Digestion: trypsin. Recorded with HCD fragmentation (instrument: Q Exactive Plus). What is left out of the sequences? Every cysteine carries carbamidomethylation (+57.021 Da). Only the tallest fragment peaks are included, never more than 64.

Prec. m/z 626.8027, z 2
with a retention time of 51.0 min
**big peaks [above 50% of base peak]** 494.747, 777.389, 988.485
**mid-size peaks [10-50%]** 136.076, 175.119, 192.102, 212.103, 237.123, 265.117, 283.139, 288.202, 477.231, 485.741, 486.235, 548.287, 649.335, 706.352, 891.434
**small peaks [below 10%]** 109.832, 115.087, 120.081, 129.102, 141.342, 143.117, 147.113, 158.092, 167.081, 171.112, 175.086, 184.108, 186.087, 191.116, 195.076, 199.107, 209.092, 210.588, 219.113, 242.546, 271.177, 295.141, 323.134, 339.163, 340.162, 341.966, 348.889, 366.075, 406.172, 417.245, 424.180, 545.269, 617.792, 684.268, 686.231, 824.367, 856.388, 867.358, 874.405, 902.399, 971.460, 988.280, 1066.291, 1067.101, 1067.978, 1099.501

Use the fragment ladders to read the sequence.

In neutral form, the 2+ precursor at m/z 626.8027 has a mass of 1251.591 Da.

y ladder, starting at 19.018 for water plus a proton, read from the C-terminus:
y1 175.119: +156.101 = R
y2 288.202: +113.083 = L/I
y3 417.245: +129.043 = E
y4 548.287: +131.042 = M
y5 649.335: +101.048 = T
y6 706.352: +57.017 = G
y7 777.389: +71.037 = A
y8 891.434: +114.045 = N
y9 988.485: +97.051 = P
Remainder from the last y ion to MH+: 264.11 = perhaps T + Y (order unknown)

Sequence with mass gaps: <264.11>PNAGTMELR. Leu and Ile weigh the same, so both are written L.

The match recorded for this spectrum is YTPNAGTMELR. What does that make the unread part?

Gap 264.11 -> YT (264.111)
Whole peptide: calculated 1251.592 Da, measured 1251.591.

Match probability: 99%
Peak annotations:
y1+ +R	175.119
y2+ +L	288.202
y3+ +E	417.245
y4+ +M	548.287
y5+ +T	649.335
y6+ +G	706.352
y7+ +A	777.389
y8+ +N	891.434
y9+ +P	988.485
y9++	494.747
y10++ +T	545.269
b2+ +YT	265.117
y1-NH3+	158.092
y2-NH3+	271.177
y8-NH3+	874.405
y9-NH3+	971.460
y9-H2O++	485.741
y9-NH3++	486.235
a2+	237.123
prec-H2O++	617.792
int TP-CO	171.112
int PN-CO	184.108
int NA	186.087
int TP	199.107
int PN	212.103
int PNA	283.139
int PNAG	340.162
immonium Y	136.076